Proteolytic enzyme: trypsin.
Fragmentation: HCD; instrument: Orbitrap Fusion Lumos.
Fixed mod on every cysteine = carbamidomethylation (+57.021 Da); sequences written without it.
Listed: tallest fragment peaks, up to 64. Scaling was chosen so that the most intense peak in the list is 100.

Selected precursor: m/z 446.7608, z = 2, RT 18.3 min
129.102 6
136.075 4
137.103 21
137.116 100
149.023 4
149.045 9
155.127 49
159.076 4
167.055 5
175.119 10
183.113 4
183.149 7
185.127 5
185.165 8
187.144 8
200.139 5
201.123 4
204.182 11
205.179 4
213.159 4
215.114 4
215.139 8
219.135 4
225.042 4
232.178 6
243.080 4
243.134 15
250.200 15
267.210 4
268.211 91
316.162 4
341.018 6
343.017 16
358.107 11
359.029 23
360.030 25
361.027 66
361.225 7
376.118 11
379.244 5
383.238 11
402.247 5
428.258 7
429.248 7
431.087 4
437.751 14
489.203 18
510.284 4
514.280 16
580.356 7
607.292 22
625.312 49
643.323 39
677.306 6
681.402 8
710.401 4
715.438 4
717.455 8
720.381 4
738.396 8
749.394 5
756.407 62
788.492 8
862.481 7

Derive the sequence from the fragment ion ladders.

For the precursor at m/z 446.7608 in charge state 2+, the neutral mass is 891.507 Da.

y ladder (C-terminus first), start = water + proton (19.018):
y1 155.127: +136.109 = K(+8.01)
y2 268.211: +113.084 = L/I
y3 383.238: +115.027 = D
y4 514.280: +131.042 = M
y5 643.323: +129.043 = E
y6 756.407: +113.084 = L/I
From the end of the y ladder to the whole peptide (MH+): 136.11 = K(+8.01)

b-ion ladder, read starting at the N-terminus, from a single proton (1.007):
b(n) 250.200: +249.193 = a gap that this step does not resolve
b(n) 379.244: +129.044 = E
b(n) 510.284: +131.040 = M
b(n) 625.312: +115.028 = D
b(n) 738.396: +113.084 = L/I
Remaining mass between the last b ion and MH+ - H2O: 136.11 = K(+8.01)

Matched to K[Label:13C(6)15N(2)]LEMDLK[Label:13C(6)15N(2)], 891.507 Da calc. The mass differences alone cannot distinguish L from I.

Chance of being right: 99%
Marked peaks:
  137.116 y1-H2O
  155.127 y1
  215.139 int. LE-CO
  243.134 int. LE
  250.200 b2
  268.211 y2
  358.107 int. EMD-H2O
  376.118 int. EMD
  379.244 b3
  383.238 y3
  489.203 int. LEMD
  510.284 b4
  514.280 y4
  625.312 b5
  643.323 y5
  710.401 a6
  720.381 b6-H2O
  738.396 b6
  756.407 y6